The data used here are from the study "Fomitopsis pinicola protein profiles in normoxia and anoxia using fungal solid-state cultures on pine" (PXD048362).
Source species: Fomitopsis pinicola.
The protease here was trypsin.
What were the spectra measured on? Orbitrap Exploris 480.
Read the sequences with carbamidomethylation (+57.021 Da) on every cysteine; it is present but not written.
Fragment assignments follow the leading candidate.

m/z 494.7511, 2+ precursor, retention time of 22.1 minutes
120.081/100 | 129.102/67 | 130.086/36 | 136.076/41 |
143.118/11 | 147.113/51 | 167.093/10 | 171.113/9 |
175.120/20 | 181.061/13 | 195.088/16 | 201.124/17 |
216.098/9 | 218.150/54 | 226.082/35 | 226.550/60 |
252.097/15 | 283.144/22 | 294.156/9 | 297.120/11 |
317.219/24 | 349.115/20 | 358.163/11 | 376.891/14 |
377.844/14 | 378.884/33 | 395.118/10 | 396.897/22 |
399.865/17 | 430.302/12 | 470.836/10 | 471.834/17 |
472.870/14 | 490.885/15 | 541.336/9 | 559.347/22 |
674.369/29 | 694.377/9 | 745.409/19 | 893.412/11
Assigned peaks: {"147.113": "y1", "218.150": "y2", "317.219": "y3", "430.302": "y4", "559.347": "y5", "674.369": "y6", "745.409": "y7", "129.102": "y1-H2O", "130.086": "y1-NH3", "201.124": "y2-NH3", "541.336": "y5-H2O", "226.082": "b2-H2O", "297.120": "b3-H2O", "216.098": "a2", "358.163": "internal DEL"}
What it could be:
* ENADELVAK	confident, 99%
Modifications: none; Chemical formula: C41H69N11O17; Monoisotopic mass: 987.4873 Da; Mass error: +0.4 ppm; Measured neutral mass: 987.488 Da